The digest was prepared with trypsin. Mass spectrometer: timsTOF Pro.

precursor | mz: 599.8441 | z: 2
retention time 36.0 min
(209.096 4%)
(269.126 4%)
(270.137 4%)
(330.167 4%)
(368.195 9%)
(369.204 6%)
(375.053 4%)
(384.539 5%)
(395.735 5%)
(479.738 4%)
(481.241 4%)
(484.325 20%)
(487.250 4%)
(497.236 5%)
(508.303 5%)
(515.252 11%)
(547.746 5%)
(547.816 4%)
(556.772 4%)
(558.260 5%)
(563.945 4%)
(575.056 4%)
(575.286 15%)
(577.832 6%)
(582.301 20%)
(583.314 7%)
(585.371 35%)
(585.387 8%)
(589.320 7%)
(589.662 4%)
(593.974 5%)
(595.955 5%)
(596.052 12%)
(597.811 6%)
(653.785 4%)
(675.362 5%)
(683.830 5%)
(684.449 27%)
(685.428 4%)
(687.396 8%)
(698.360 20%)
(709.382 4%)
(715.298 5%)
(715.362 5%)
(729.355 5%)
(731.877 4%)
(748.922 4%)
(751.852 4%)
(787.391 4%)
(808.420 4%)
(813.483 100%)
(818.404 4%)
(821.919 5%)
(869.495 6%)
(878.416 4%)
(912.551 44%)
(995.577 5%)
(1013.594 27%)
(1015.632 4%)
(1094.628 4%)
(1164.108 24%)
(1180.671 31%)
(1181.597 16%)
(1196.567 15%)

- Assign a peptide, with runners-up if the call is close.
  NATVEVTPVLR
Confidence in the match: secure

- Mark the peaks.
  {"b3-H2O+": 269.126, "int. TVE": 330.167, "b4-H2O+": 368.195, "y4+": 484.325, "b5-H2O+": 497.236, "y5+": 585.371, "b7+": 715.362, "y7+": 813.483, "y8+": 912.551, "y9+": 1013.594}

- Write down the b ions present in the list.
  b7.

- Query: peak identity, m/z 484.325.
  The annotation at m/z 484.325 is y4+, which stands for the last 4 residues (PVLR), charge 1+.